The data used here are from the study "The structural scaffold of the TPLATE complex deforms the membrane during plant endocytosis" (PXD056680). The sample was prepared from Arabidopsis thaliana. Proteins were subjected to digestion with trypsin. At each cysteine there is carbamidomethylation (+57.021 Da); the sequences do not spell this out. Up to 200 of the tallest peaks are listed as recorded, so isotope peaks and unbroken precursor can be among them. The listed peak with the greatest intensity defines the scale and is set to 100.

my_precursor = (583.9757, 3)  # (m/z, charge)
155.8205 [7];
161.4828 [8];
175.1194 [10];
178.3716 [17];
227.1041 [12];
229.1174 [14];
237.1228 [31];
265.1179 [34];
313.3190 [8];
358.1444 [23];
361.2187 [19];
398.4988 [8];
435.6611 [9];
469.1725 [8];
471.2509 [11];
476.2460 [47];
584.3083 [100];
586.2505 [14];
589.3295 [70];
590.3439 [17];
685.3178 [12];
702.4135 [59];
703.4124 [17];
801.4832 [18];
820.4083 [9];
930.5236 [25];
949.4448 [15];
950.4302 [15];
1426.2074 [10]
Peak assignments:
175.1194 → y1 +R
361.2187 → y3 +SV
476.2460 → y4 +D
589.3295 → y5 +I
702.4135 → y6 +L
801.4832 → y7 +V
930.5236 → y8 +E
265.1179 → b2 +TY
237.1228 → a2
227.1041 → int. PE
229.1174 → int. VE
358.1444 → int. PEM
586.2505 → int. PEMVE
685.3178 → int. PEMVEV
703.4124 → y6 iso1
Top candidate: TYVPEMVEVLIDSVR (0.99)
Calculated mass: 1748.9019 Da; Intensity explained: 62%; Bonds covered: 8 of 14; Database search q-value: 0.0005; Measured neutral mass: 1748.905 Da; Order taken from the database: T1-Y2, V3-V7, S13-V14